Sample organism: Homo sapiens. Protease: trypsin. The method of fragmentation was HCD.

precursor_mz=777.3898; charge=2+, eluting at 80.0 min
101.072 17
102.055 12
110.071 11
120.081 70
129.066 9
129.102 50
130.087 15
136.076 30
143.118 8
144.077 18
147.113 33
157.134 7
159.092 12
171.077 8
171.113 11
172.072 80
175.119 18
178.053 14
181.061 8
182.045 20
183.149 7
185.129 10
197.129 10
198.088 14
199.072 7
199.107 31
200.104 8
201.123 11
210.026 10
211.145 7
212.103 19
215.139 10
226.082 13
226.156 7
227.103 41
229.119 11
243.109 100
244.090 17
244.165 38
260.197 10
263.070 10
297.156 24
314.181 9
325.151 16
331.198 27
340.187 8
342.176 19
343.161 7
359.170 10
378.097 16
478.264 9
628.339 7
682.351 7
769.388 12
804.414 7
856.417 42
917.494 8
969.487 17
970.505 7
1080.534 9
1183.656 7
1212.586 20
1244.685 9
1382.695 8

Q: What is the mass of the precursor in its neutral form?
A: (m/z − 1.00728) × 2 = 1552.765 Da.

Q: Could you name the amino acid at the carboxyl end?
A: Residue: lysine (K).

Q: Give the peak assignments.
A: y1 at 147.113, y2 at 244.165, y3 at 331.198, y4 at 478.264, y6 at 682.351, y7 at 769.388, y8 at 856.417, y11 at 1212.586, y13 at 1382.695, b1 at 172.072, b2 at 243.109, b3 at 342.176, y1-H2O at 129.102, y1-NH3 at 130.087, y2-H2O at 226.156, y10-NH3 at 1080.534, b2-NH3 at 226.082, b3-NH3 at 325.151, a1 at 144.077, a3 at 314.181, internal AV-CO at 143.118, internal AV at 171.113, internal IS at 201.123, internal VDQ at 343.161, imm(Q) at 101.072, imm(F) at 120.081

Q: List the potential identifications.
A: (+43.01)-QAVDQISSGFFSPK (90%)

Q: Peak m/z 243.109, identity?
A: m/z 243.109 corresponds to b2, i.e. the first 2 residues (QA), charge 1+.

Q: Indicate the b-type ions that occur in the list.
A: b1, b2 and b3.